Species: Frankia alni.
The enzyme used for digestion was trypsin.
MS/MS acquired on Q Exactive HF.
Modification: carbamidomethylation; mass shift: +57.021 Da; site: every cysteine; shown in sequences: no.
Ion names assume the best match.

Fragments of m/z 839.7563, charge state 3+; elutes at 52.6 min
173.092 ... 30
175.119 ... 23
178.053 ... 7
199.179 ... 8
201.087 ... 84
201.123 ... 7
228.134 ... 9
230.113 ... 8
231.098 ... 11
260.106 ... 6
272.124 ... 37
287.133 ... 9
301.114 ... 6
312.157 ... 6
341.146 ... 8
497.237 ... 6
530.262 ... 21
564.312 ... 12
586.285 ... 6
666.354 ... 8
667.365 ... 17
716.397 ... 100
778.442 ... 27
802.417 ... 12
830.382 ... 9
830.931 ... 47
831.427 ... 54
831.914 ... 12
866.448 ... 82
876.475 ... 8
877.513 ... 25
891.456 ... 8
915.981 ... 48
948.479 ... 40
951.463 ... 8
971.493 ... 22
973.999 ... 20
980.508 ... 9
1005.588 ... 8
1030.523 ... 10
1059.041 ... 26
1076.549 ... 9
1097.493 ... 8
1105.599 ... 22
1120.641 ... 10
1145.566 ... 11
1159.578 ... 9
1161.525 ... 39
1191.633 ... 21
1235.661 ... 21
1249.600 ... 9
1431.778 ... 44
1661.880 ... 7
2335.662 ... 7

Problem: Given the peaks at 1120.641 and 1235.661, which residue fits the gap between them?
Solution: Subtraction gives 115.020, which matches the residue mass of aspartate (D) (115.027).

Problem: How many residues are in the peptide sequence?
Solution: It has 24 residues.

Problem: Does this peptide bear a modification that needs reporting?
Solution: No, none to report.

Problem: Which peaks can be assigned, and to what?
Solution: y1 +R 175.119, y4 +EFL 564.312, y6 +TI 778.442, y7 +V 877.513, y9 +DK 1120.641, y10 +D 1235.661, y12 +PV 1431.778, y12²⁺ 716.397, y14²⁺ +GD 802.417, y15²⁺ +G 830.931, y16²⁺ +A 866.448, y17²⁺ +V 915.981, y19²⁺ +TQ 1030.523, y20²⁺ +G 1059.041, b2 +AE 201.087, b3 +A 272.124, y18-NH3²⁺ 971.493, a2 173.092, internal VT 201.123, internal QV 228.134, internal TQ 230.113, internal GTQ 287.133, internal AGGD 301.114, internal DPV 312.157, y15²⁺ M+1 831.427

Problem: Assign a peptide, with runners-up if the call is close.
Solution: AEAEGTQVAGGDPVDDKVTIEFLR [almost certain]

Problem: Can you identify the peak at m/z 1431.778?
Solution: The m/z 1431.778 peak is y12, meaning the last 12 residues (PVDDKVTIEFLR), charge 1+.

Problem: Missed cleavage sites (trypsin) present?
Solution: 1, after K17.